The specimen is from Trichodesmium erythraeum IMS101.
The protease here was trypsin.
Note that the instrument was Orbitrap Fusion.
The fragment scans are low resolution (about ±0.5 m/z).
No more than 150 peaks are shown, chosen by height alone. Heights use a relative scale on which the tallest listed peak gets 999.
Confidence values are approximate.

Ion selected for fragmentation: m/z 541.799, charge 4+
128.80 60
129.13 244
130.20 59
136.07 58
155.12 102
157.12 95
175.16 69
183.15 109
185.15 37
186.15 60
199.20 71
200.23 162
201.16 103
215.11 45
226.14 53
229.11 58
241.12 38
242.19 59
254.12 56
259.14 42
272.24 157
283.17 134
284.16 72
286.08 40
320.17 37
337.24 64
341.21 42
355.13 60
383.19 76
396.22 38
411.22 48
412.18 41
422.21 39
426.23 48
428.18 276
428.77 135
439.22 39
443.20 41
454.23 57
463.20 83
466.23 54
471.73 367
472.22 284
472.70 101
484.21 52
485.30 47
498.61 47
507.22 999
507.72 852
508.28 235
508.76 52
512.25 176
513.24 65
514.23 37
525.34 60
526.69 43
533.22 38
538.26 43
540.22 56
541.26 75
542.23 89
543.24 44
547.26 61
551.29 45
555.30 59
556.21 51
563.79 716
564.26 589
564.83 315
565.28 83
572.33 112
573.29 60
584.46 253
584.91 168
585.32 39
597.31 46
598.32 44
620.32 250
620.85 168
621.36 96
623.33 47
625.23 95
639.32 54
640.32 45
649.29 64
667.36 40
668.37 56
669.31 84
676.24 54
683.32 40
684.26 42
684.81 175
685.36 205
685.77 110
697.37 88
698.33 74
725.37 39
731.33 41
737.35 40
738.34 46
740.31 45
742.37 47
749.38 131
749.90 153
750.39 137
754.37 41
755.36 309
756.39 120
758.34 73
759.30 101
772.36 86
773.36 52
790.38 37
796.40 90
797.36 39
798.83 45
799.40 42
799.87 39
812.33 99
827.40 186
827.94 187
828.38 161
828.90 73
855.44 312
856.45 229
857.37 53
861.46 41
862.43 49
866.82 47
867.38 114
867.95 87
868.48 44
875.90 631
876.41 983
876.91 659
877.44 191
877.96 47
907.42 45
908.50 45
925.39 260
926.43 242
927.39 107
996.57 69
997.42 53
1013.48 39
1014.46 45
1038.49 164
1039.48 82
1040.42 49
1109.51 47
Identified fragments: y1-H2O 157.12; y1 175.16; b2 229.11; y2 272.24; b3 286.08; y3 428.18; b9 2+ 463.20; y8 2+ 471.73; y9 2+ 507.22; y10 2+ 563.79; y16 3+ 584.46; y11 2+ 620.32; y12 2+ 684.81; y5 685.36; b14 2+ 697.37; y13 2+ 749.38; y6-NH3 755.36; y6-NH3 isotope 756.39; y6 772.36; y6 isotope 773.36; b8 796.40; b8 isotope 797.36; y15 2+ 827.94; y16 2+ 876.41; b9 925.39; y9 1013.48; b10 1038.49; b10 isotope 1039.48
Match: LDGKPGVEEIIAGISQERPR
Est. probability: 99%
Not ruled out: none in contention
Modifications: none
Calculated monoisotopic mass: 2163.1648 Da
Explained intensity: 34%
From protein: DUF4384 domain-containing protein (Tery_1103, Q116V6)
Organism: Trichodesmium erythraeum
Observed mass: 2163.167 Da